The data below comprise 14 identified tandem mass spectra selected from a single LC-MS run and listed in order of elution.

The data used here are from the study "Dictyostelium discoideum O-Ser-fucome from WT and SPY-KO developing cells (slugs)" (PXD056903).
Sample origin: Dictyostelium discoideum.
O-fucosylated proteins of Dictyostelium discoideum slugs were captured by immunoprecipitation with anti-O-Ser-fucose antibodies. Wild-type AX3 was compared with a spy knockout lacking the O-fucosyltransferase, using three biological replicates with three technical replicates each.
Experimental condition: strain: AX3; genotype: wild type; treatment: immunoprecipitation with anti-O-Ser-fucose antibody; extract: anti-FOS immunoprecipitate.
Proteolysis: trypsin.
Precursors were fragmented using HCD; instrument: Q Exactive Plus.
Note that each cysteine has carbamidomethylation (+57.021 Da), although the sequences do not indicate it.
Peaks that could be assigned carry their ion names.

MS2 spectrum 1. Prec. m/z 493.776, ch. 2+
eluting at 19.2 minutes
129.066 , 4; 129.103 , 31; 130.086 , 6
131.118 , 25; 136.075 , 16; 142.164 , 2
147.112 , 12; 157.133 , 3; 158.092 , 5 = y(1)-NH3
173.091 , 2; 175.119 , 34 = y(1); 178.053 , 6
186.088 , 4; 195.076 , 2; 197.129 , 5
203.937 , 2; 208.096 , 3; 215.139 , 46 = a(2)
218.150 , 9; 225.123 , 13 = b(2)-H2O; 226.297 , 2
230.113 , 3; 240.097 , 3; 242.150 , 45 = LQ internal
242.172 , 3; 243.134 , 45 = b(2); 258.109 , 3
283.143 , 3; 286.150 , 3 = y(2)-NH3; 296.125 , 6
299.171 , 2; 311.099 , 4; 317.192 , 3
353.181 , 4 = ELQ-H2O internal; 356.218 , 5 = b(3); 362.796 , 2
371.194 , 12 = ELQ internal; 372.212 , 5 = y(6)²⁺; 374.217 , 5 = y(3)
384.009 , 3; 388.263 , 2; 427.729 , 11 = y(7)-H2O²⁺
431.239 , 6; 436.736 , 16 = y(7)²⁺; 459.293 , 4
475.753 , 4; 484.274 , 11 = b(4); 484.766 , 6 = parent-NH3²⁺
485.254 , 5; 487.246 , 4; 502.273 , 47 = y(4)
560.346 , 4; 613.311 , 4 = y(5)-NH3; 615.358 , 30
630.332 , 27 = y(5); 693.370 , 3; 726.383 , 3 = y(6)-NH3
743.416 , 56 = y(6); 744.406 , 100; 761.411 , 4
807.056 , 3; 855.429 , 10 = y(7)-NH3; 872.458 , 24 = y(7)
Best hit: IELQQAQR selected as M+1
Certainty: high, 99%
Matched intensity: 56% | Bond coverage: 6 of 7 | Species: Dictyostelium discoideum

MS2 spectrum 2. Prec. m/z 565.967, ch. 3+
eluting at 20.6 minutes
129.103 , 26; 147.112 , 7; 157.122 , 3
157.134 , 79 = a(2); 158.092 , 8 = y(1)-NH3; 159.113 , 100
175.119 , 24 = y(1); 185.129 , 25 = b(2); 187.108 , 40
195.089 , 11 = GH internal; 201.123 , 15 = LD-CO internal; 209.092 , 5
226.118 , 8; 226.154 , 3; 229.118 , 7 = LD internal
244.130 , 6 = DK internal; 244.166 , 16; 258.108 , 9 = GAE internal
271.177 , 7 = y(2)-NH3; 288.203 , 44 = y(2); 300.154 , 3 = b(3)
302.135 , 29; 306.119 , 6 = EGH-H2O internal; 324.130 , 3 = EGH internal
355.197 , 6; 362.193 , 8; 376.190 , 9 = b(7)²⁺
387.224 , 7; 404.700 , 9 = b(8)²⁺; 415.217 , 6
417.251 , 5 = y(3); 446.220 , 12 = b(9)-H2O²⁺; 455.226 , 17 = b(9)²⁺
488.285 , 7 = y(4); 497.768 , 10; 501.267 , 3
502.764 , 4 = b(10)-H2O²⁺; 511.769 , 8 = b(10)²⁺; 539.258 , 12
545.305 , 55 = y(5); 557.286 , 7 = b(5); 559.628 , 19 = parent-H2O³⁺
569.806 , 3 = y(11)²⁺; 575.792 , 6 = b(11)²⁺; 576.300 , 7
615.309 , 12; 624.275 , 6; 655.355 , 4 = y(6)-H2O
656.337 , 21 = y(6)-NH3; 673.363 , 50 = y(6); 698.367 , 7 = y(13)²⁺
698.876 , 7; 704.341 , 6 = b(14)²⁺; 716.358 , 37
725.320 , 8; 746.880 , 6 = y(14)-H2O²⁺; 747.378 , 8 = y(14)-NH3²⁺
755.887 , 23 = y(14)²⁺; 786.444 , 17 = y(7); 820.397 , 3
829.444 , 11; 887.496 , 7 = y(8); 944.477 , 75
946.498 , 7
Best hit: ALDKEGHGTIQGAELR selected as M+1
Certainty: high, 99%
Matched intensity: 55% | Bond coverage: 12 of 15 | Species: Dictyostelium discoideum

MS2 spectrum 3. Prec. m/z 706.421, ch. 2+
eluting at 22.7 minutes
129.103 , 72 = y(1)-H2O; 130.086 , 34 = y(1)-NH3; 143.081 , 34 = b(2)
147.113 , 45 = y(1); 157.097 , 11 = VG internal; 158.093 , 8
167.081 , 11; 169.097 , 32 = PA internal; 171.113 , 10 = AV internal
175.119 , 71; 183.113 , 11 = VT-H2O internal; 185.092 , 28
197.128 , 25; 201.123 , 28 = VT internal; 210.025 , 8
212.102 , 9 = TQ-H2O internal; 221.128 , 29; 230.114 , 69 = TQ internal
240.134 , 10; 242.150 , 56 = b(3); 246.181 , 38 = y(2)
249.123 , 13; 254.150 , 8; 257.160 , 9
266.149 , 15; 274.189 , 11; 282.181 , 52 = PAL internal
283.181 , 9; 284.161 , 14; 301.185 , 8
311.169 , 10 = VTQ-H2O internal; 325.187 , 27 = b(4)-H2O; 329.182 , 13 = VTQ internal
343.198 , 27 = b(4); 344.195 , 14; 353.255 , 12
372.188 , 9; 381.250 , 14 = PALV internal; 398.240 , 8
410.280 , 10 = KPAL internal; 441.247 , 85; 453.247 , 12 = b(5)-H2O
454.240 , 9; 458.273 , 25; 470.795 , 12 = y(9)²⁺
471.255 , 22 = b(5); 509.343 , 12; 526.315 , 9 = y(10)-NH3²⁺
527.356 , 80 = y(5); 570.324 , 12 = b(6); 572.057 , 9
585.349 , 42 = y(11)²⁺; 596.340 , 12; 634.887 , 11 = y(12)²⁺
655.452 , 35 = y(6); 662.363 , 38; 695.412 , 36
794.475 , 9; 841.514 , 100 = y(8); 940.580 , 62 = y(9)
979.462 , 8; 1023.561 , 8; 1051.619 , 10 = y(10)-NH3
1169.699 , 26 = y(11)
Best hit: AAVTQVGEKPALVK selected as M+1
Certainty: high, 99%
Matched intensity: 64% | Bond coverage: 9 of 13 | Species: Dictyostelium discoideum

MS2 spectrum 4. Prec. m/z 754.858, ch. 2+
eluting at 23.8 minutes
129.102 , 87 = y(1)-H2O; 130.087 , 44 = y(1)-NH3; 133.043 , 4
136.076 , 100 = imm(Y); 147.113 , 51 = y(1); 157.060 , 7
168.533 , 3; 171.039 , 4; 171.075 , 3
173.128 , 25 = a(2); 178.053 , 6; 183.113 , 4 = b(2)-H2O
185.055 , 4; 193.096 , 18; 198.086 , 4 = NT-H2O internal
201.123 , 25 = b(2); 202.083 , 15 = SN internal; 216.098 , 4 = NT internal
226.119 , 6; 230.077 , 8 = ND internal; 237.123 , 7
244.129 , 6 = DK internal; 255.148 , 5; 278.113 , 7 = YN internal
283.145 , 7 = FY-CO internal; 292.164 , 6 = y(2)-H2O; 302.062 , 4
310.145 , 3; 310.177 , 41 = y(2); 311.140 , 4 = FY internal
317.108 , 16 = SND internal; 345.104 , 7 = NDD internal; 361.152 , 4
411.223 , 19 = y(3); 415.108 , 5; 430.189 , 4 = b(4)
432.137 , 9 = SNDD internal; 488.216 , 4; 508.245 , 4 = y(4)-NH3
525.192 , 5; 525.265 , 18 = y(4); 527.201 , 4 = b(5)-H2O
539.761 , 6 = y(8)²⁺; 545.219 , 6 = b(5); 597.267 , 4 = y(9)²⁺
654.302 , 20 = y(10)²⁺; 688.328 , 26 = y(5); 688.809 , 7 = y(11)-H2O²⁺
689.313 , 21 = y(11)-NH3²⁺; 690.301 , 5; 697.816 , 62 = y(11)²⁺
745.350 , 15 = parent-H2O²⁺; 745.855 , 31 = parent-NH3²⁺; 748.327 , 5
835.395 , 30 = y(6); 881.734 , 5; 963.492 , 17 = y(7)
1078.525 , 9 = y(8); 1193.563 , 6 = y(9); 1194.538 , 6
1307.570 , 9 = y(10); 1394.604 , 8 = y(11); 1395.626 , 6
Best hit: ISNDDKFYNTYK selected as M+1
Certainty: high, 99%
Matched intensity: 87% | Bond coverage: 11 of 11 | Species: Dictyostelium discoideum

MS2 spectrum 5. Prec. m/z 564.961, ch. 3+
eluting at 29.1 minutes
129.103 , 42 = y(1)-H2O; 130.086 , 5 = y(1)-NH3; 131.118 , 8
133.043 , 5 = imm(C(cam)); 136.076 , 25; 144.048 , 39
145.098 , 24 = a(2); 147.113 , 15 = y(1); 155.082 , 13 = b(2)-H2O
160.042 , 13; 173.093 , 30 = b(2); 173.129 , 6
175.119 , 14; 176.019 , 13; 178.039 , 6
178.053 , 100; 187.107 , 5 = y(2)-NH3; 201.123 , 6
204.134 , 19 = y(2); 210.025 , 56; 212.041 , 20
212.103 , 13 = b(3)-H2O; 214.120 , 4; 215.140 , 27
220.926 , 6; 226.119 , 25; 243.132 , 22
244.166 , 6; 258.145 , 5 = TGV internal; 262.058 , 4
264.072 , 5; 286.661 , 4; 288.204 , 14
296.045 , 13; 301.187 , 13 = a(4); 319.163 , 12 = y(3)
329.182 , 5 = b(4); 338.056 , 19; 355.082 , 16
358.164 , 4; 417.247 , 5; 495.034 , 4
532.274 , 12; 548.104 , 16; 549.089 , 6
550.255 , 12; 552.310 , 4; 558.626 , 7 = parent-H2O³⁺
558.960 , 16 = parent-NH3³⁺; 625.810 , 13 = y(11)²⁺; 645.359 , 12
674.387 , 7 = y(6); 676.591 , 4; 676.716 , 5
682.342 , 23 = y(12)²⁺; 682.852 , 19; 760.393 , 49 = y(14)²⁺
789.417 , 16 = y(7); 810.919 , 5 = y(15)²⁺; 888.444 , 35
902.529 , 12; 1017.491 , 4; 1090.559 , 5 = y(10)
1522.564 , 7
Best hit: ATGVLCSTIDINKDGK selected as M+1
Certainty: high, 99%
Matched intensity: 35% | Bond coverage: 10 of 15 | Species: Dictyostelium discoideum

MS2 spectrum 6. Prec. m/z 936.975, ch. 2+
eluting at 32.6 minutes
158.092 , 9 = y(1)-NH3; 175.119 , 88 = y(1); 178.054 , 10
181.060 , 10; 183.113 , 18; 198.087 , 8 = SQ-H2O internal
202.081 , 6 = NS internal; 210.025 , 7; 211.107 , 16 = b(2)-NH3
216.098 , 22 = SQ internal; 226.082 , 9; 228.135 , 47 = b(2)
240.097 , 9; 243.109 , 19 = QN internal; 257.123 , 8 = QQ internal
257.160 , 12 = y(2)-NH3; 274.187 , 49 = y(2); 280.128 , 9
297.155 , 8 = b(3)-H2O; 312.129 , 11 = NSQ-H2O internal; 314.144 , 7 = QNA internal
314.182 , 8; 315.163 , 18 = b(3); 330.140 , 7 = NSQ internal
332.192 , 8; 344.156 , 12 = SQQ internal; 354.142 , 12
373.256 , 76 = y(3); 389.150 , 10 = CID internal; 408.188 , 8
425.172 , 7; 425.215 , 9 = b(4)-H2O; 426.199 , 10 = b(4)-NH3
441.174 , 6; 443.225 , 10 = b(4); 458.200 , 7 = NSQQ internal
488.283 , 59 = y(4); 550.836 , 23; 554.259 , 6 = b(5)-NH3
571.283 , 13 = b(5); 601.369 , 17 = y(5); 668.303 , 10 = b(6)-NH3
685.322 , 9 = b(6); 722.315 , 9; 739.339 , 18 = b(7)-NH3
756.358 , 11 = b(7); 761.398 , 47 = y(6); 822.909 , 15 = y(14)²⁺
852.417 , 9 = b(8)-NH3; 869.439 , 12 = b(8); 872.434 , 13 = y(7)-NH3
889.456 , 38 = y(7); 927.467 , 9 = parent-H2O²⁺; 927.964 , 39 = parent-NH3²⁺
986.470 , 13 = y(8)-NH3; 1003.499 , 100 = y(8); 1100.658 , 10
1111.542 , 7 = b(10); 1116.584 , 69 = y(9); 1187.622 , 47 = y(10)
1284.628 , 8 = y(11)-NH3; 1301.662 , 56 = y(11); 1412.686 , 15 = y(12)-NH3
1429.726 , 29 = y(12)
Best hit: LNSQQNALNQCIDVVR selected as M+1
Certainty: high, 99%
Matched intensity: 87% | Bond coverage: 14 of 15 | Species: Dictyostelium discoideum

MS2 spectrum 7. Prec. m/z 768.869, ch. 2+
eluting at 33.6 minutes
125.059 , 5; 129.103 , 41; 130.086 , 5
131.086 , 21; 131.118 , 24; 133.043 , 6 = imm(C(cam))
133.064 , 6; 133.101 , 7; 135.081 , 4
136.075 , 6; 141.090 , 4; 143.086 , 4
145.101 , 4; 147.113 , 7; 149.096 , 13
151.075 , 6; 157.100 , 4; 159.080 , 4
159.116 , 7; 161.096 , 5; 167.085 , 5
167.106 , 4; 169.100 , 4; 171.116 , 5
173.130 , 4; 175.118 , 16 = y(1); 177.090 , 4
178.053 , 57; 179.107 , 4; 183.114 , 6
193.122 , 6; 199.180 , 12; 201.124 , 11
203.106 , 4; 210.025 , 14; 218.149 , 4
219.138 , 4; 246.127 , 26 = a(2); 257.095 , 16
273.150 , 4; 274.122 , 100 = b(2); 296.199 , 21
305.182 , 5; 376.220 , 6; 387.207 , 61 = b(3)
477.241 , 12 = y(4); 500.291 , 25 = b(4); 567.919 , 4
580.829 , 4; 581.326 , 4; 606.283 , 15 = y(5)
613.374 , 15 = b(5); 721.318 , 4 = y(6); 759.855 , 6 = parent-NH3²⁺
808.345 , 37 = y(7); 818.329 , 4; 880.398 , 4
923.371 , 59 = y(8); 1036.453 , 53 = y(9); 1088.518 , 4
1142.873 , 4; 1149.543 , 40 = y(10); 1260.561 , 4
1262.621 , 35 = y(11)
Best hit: ICIIIDSDESTNR selected as M+1
Certainty: fairly high, 90%
Matched intensity: 56% | Bond coverage: 9 of 12 | Species: Dictyostelium discoideum

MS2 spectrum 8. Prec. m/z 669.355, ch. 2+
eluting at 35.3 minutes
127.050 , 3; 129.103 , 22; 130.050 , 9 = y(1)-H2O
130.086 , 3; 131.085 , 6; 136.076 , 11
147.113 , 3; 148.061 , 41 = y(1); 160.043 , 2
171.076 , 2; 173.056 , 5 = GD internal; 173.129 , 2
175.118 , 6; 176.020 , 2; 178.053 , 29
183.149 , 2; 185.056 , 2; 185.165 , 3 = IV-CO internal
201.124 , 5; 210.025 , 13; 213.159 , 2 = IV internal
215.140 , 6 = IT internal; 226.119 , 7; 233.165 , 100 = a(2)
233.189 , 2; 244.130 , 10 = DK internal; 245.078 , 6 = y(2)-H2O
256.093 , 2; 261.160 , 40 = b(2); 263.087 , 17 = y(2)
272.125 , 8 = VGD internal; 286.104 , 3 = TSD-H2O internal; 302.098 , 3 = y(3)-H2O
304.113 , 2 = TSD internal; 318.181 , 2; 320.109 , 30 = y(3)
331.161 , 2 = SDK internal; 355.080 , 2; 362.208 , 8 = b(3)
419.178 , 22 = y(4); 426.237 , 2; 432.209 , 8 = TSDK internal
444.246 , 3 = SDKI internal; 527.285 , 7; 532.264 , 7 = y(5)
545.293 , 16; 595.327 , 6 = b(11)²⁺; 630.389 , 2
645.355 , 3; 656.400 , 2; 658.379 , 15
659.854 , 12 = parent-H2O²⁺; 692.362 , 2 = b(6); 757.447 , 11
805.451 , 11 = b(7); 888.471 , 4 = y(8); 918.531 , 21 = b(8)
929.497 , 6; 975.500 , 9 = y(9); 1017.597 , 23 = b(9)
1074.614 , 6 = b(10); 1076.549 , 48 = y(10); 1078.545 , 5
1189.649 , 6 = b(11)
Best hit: FITSDKIIVGDE selected as M+1
Certainty: high, 99%
Matched intensity: 71% | Bond coverage: 9 of 11 | Species: Dictyostelium discoideum

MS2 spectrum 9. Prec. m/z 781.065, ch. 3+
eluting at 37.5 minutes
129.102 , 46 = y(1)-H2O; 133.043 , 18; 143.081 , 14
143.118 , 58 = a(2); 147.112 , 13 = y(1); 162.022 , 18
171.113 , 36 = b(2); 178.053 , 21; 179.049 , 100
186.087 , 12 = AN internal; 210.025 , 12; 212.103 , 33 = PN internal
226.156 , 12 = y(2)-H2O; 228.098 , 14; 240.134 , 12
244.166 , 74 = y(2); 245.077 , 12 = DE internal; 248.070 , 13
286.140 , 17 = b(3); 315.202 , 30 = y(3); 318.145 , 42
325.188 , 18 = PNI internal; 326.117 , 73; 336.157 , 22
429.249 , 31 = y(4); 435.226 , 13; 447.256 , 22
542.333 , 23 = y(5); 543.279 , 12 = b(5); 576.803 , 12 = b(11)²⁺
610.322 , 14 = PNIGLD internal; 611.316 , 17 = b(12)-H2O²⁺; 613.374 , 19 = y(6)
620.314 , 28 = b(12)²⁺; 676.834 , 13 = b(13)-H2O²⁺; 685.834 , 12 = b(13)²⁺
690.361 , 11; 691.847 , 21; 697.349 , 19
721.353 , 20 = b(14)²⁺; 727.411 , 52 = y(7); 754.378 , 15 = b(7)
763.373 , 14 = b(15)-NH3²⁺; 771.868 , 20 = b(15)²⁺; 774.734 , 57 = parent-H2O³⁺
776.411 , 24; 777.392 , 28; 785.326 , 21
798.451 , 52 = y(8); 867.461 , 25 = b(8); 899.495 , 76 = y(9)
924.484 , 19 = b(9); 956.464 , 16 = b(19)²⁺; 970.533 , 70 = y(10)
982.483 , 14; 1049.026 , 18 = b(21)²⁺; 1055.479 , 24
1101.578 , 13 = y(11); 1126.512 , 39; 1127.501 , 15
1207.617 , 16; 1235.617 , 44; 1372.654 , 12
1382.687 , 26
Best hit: GLDEKPNIGLDSMATANALNAPK selected as M+1
Certainty: high, 99%
Matched intensity: 59% | Bond coverage: 18 of 22 | Species: Dictyostelium discoideum

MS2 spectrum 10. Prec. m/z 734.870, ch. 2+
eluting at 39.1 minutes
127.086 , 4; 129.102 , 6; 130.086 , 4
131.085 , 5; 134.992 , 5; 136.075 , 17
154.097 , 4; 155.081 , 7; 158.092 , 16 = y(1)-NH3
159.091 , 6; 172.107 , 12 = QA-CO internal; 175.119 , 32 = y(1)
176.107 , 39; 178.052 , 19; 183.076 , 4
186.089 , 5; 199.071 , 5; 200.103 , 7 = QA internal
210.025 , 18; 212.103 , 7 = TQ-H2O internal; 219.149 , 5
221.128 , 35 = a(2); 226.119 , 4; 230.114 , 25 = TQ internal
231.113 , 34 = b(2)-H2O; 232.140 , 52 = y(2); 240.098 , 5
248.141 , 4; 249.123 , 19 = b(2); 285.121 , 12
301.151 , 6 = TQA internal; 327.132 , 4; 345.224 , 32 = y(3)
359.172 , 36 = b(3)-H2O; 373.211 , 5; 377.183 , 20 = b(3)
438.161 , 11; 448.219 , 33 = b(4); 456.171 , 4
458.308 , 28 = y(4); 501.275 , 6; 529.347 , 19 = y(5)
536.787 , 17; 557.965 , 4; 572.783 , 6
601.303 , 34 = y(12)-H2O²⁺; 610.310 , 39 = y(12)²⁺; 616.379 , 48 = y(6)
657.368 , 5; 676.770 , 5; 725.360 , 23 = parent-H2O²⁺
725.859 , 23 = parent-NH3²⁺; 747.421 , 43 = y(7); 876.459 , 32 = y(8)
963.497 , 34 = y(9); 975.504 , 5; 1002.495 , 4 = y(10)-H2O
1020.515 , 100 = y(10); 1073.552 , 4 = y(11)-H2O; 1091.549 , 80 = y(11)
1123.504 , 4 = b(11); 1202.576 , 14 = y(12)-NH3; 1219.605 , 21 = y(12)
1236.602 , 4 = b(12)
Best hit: FTQAGSEMSALLGR selected as M+1
Certainty: high, 99%
Matched intensity: 79% | Bond coverage: 12 of 13 | Species: Dictyostelium discoideum

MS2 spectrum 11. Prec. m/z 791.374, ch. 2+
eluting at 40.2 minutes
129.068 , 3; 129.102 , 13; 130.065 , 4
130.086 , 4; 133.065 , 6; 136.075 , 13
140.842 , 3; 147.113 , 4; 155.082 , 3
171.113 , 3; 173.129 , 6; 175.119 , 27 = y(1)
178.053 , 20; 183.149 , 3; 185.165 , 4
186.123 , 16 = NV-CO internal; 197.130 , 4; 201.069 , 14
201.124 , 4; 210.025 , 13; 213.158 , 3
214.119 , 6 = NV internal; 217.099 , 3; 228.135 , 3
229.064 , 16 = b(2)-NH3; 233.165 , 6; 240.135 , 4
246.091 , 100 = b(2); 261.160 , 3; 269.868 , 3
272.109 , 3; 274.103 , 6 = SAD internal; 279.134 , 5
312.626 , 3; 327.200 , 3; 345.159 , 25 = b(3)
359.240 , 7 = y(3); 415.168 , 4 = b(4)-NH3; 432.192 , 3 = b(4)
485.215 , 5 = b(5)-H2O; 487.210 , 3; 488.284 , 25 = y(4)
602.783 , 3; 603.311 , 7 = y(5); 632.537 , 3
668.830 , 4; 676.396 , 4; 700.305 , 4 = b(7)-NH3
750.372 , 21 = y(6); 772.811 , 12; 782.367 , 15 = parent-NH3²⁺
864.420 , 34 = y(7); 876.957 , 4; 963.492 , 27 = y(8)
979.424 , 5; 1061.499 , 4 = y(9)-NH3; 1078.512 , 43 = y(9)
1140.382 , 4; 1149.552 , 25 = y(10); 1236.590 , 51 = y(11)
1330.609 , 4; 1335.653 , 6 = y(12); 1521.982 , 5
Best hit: MNVSADVNFDELAR selected as M+1
Certainty: high, 99%
Matched intensity: 69% | Bond coverage: 11 of 13 | Species: Dictyostelium discoideum

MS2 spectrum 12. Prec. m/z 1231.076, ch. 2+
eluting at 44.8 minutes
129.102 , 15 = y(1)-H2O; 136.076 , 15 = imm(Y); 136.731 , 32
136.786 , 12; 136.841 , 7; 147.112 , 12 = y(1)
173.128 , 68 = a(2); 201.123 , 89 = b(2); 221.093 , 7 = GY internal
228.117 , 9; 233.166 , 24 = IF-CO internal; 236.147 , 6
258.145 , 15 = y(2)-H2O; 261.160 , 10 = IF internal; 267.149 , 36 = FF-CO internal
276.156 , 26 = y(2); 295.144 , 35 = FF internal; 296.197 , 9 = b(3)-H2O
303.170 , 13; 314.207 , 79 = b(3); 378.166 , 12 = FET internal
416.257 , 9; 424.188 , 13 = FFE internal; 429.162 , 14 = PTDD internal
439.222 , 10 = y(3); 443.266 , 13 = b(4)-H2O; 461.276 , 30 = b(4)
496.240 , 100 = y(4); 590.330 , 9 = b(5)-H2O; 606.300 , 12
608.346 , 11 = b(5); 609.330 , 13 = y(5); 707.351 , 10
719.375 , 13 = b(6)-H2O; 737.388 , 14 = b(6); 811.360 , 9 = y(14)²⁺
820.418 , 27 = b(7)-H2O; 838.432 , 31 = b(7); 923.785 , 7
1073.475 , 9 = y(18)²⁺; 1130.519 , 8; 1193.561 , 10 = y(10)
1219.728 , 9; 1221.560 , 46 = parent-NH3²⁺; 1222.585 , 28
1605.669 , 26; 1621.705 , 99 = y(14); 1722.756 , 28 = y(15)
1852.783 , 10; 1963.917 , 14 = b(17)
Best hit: SIIFFETPTDDQNNNNIGYEK selected as M+2
Certainty: high, 99%
Matched intensity: 83% | Bond coverage: 12 of 20 | Species: Dictyostelium discoideum

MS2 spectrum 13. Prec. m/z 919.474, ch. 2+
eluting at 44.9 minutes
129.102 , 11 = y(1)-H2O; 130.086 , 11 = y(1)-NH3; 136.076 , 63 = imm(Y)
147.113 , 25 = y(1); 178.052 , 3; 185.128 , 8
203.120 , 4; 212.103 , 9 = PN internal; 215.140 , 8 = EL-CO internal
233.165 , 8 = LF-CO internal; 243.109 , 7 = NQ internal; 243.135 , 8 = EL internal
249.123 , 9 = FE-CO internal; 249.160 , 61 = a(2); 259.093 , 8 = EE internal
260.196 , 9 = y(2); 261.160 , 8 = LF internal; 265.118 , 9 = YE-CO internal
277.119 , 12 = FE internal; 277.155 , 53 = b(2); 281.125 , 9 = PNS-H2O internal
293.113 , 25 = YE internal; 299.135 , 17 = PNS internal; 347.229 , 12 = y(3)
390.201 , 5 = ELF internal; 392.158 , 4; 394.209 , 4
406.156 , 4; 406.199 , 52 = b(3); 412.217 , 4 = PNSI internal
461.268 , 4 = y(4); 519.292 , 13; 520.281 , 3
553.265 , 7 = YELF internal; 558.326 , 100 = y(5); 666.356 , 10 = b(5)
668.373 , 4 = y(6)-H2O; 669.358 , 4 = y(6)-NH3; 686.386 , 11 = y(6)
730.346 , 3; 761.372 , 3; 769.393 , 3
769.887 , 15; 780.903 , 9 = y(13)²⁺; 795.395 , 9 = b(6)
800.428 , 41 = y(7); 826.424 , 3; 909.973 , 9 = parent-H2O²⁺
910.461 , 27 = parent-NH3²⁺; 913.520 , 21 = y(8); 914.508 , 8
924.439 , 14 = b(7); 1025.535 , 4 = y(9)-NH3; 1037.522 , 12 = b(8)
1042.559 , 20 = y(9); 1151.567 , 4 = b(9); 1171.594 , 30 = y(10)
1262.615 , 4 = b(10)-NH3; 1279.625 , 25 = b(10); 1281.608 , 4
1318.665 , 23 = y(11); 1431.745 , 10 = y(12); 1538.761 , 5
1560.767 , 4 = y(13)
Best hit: IYELFEEINQPNSIK selected as M+1
Certainty: high, 99%
Matched intensity: 90% | Bond coverage: 13 of 14 | Species: Dictyostelium discoideum

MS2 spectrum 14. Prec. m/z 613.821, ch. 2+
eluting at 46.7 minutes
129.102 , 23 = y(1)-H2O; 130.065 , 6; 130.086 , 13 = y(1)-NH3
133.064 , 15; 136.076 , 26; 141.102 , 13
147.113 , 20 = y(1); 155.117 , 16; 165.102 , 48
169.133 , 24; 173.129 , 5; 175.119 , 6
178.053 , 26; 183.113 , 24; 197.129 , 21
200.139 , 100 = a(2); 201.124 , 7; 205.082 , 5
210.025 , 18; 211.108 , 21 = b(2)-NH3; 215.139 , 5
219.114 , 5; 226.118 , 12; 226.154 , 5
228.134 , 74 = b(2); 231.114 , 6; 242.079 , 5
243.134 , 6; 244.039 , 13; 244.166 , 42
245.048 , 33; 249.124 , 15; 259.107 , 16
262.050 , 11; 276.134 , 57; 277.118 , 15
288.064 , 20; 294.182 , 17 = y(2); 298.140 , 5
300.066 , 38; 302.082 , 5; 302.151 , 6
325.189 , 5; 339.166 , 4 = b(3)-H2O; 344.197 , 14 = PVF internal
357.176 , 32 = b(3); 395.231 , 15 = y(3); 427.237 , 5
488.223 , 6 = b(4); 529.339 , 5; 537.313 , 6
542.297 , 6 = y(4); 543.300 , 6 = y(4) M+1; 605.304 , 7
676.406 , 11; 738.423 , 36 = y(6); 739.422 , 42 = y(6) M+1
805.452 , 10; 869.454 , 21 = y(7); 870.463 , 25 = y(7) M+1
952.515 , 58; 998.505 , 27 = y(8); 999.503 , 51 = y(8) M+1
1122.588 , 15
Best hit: NLEMPVFTFK selected as M+1
Certainty: high, 99%
Matched intensity: 44% | Bond coverage: 7 of 9 | Species: Dictyostelium discoideum